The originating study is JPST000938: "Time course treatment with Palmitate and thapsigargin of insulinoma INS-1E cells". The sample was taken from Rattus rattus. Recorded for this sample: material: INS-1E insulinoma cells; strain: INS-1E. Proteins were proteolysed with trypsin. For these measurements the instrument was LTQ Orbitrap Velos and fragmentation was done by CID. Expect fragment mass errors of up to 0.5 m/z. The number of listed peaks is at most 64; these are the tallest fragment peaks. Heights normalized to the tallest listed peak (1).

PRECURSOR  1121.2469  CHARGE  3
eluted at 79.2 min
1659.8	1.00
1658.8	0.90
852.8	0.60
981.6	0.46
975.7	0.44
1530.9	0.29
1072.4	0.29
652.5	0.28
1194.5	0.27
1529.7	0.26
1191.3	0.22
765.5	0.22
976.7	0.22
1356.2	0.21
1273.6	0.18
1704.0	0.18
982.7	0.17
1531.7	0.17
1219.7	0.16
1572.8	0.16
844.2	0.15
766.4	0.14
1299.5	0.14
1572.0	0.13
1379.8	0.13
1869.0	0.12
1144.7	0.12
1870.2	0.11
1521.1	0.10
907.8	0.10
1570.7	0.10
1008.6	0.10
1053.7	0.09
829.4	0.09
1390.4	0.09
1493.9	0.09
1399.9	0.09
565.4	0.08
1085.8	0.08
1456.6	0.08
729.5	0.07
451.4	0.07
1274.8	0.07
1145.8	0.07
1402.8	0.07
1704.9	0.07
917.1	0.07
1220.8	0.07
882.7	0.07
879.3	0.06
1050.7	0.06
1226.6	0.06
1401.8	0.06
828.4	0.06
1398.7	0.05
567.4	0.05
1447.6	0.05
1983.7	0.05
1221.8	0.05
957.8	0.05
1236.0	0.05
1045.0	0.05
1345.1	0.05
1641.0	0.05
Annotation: 451.4: y1 +K(+304.21) | 565.4: y2 +N | 652.5: y3 +S | 765.5: y4 +L | 975.7: y6 +PI | 1219.7: y8 +DE | 1379.8: y9 +C(+57.02) | 1493.9: y10 +N | 1704.0: y12 +PL | 852.8: y12++ | 1045.0: y15++ +QEQ | 1191.3: y17++ +YE | 567.4: b2 +(+304.21)-YV | 882.7: b4 +W(+15.99)L | 1144.7: b6 +VY | 1273.6: b7 +E | 1401.8: b8 +Q | 1530.9: b9 +E | 1658.8: b10 +Q | 1869.0: b12 +PL | 1072.4: b14++ +NC(+57.02) | 1194.5: b16++ +DE | 1299.5: b18++ +PI | 1456.6: b21++ +LSN | 957.8: y6-H2O | 907.8: y13-H2O++ | 1641.0: b10-H2O | 1390.4: b20-H2O++ | 976.7: y6 M+1 | 1145.8: b6 M+1 | 1220.8: y8 M+1 | 1274.8: b7 M+1 | 1531.7: b9 M+1 | 1659.8: b10 M+1 | 1704.9: y12 M+1 | 1870.2: b12 M+1
Sequence: (+304.21)-YVW(+15.99)LVYEQEQPLNC(+57.02)DEPILSNK(+304.21)
Confidence: 0.70
Not ruled out: none close